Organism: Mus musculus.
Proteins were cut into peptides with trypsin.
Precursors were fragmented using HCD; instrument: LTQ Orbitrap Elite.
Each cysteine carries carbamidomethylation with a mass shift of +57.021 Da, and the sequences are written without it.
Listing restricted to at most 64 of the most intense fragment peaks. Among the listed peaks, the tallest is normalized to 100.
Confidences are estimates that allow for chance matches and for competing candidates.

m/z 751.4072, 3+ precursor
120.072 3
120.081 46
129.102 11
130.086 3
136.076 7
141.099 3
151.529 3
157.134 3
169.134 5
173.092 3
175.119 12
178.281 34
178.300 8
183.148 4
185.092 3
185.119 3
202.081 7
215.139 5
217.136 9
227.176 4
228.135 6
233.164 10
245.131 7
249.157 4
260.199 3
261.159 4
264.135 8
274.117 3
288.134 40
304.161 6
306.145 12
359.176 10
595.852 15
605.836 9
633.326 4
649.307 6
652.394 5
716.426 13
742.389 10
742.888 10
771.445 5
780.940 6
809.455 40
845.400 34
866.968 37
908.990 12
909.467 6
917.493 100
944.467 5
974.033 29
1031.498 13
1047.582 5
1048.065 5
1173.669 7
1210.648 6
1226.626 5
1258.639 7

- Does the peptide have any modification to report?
  No.

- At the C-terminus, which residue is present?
  R = arginine.

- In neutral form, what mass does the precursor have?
  The value is 2251.200 Da, the product of (m/z − 1.00728) and 3.

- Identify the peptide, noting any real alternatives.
  ASFITDGEQLPSPRPAPLLSR
How sure: almost certain

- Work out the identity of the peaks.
  175.12 y1
595.85 y11²⁺
652.39 y12²⁺
716.43 y13²⁺
780.94 y14²⁺
809.46 y15²⁺
866.97 y16²⁺
917.49 y17²⁺
974.03 y18²⁺
306.15 b3
1173.67 y11-NH3
288.13 b3-H2O
185.09 internal-PS
215.14 internal-IT
227.18 internal-LL
233.16 internal-FI-CO
261.16 internal-FI
120.08 imm. F

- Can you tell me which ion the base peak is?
  m/z 917.493 is y17²⁺: the last 17 residues (TDGEQLPSPRPAPLLSR), charge 2+.

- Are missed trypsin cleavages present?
  None were missed.

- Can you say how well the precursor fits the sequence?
  The theoretical value, m/z 751.4060, yields a relative error of +1.6 ppm.

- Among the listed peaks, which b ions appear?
  b3.